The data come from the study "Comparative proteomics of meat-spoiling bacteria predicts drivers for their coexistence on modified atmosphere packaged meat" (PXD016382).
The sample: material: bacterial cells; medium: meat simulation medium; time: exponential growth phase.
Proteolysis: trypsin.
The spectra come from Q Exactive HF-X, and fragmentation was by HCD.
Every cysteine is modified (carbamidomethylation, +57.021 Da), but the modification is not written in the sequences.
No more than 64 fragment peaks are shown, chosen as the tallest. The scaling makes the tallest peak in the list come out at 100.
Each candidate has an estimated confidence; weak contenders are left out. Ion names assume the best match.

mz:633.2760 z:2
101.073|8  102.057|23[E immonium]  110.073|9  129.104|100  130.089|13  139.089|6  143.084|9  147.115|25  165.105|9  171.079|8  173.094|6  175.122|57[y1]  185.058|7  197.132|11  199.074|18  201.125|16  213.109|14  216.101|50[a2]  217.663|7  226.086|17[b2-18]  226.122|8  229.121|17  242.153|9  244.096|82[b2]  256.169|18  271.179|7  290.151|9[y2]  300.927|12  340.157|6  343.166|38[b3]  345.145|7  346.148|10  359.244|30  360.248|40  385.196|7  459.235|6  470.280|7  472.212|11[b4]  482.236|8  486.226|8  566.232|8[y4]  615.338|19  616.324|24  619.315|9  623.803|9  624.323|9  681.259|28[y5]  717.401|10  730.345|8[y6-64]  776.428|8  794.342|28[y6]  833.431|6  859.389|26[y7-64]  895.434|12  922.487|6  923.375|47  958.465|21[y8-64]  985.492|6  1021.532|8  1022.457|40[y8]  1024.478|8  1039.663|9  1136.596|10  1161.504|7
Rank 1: NEVEIDM(ox)EDR, near certain
Molecular formula: C49H80N14O23S
Calculated mass: 1264.5241 Da
Mass error: +10.5 ppm
Measured neutral mass: 1264.537 Da
Residues the ladder does not order: N1-E2, M7-E8